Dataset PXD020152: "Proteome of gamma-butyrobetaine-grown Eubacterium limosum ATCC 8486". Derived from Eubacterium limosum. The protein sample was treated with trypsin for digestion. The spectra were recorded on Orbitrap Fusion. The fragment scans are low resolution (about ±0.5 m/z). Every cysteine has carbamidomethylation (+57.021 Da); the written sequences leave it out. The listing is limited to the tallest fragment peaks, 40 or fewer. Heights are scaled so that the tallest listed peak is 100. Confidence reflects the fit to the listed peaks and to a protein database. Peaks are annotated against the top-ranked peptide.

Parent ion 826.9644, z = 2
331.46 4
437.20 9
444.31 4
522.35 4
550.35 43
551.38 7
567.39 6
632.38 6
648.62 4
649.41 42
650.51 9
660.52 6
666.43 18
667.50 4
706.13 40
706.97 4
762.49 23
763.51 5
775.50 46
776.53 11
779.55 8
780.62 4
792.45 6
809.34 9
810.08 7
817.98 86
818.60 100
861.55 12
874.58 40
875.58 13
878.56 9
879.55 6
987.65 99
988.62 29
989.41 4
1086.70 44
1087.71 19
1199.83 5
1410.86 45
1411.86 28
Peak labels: y9 = 987.65; parent-H2O++ = 817.98; y7 = 775.50; y13 = 1410.86; y10 = 1086.70; b5-NH3 = 550.35; b6-NH3 = 649.41; y13++ = 706.13; y8 = 874.58; y9 isotope = 988.62; y13 isotope = 1411.86; b7-NH3 = 762.49; y10 isotope = 1087.71; b6 = 666.43; y8 isotope = 875.58; b8-NH3 = 861.55; y7 isotope = 776.53; b8 = 878.56; b4-NH3 = 437.20; b6-NH3 isotope = 650.51; b7 = 779.55; b5-NH3 isotope = 551.38; y6 = 660.52; b5 = 567.39; b8 isotope = 879.55; b7-NH3 isotope = 763.51; y11 = 1199.83; y4 = 444.31; b7 isotope = 780.62; b6 isotope = 667.50; y3 = 331.46
Top hit: QNPNLVLVDTDIIAK
Conf.: 99%
Mods: none
Molecular formula: C73H125N19O24
Calculated monoisotopic mass: 1651.9145 Da
Error: -0.1 ppm
Backbone bonds with an ion: 9 of 14
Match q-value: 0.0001
Measured neutral mass: 1651.914 Da